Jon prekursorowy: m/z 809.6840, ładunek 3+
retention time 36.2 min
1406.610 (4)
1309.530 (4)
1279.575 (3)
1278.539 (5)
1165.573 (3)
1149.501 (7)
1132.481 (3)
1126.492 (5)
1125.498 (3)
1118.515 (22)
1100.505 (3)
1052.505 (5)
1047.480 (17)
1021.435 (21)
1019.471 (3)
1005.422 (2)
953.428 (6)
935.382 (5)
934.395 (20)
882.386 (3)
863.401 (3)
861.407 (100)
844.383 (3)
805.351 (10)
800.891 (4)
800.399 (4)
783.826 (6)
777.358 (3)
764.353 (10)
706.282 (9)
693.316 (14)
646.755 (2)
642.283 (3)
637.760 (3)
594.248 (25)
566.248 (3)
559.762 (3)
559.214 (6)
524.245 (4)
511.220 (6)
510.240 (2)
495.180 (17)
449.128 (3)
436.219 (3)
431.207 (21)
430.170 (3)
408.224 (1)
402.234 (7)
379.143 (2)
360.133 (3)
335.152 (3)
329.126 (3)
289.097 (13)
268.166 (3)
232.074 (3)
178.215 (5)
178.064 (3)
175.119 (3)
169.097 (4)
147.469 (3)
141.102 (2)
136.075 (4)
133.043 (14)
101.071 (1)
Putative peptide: YEHEFVELAC[+57.0215]QC[+57.0215]PAVVC[+57.0215]C[+57.0215]R 99%
Formula: C102H155N29O32S4; Matched intensity: 85%; Backbone bonds with an ion: 17 of 18; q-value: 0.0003; Measured neutral mass: 2426.030 Da; Order not fixed by the main ion series: E2-H3
Peak annotations: 861.407 -> y7; 594.248 -> y4; 1118.515 -> b9; 1021.435 -> y8; 431.207 -> y7 2+; 934.395 -> b7; 1047.480 -> b8; 495.180 -> y3; 133.043 -> Imm-C(cam); 693.316 -> y5; 289.097 -> internal-C[+57.0215]Q; 805.351 -> b6; 764.353 -> y6; 706.282 -> b5; 1149.501 -> y9; 511.220 -> y8 2+; 783.826 -> b12 2+; 559.214 -> b4; 1278.539 -> b10; 935.382 -> b7 isotope; 169.097 -> internal-PA; 524.245 -> b8 2+; 1309.530 -> y10; 136.075 -> Imm-Y; 1406.610 -> b11; 268.166 -> internal-PAV; 232.074 -> internal-AC[+57.0215]; 449.128 -> internal-C[+57.0215]QC[+57.0215]; 559.762 -> b9 2+; 1132.481 -> y18 2+; 175.119 -> y1; 335.152 -> y2; 430.170 -> b3; 360.133 -> internal-AC[+57.0215]Q; 1100.505 -> b9-H2O; 844.383 -> y7-NH3; 1019.471 -> a8; 777.358 -> a6; 329.126 -> internal-C[+57.0215]PA; 141.102 -> internal-PA-CO; 646.755 -> y10-NH3 2+; 101.071 -> Imm-Q

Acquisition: Recorded for this sample: run type: standard; material: synthetic tryptic peptide pool. How were the spectra acquired? On Orbitrap Fusion ETD, using HCD. The sample consists of synthetic peptides.